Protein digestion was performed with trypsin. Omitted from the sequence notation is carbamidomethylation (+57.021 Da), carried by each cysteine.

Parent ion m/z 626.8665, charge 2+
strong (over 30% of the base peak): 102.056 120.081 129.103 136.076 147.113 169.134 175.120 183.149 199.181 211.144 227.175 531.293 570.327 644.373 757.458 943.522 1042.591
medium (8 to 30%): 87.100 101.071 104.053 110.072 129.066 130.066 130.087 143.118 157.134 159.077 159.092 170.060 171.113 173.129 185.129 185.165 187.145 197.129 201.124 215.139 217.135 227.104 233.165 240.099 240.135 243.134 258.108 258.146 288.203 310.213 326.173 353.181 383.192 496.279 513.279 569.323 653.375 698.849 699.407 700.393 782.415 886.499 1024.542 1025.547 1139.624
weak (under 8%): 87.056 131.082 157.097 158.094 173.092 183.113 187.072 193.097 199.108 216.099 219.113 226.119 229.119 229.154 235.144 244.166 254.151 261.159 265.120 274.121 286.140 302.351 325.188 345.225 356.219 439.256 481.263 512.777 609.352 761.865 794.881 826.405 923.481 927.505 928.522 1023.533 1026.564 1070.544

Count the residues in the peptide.
Residue count: 12.

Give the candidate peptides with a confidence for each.
LPVGEIIGEAVR
Match probability: 0.99

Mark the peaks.
102.056 -> Imm-E, 158.094 -> y1-NH3, 175.120 -> y1, 183.149 -> a2, 211.144 -> b2, 240.099 -> GEA-H2O internal, 254.151 -> PVG internal, 258.108 -> GEA internal, 286.140 -> VGE internal, 310.213 -> b3, 345.225 -> y3, 356.219 -> EII internal, 383.192 -> PVGE internal, 496.279 -> b5, 513.279 -> y5-H2O, 531.293 -> y5, 570.327 -> y11^2, 644.373 -> y6, 757.458 -> y7, 886.499 -> y8, 943.522 -> y9, 1042.591 -> y10

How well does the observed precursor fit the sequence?
We calculate m/z 626.8666, so the error is -0.2 ppm.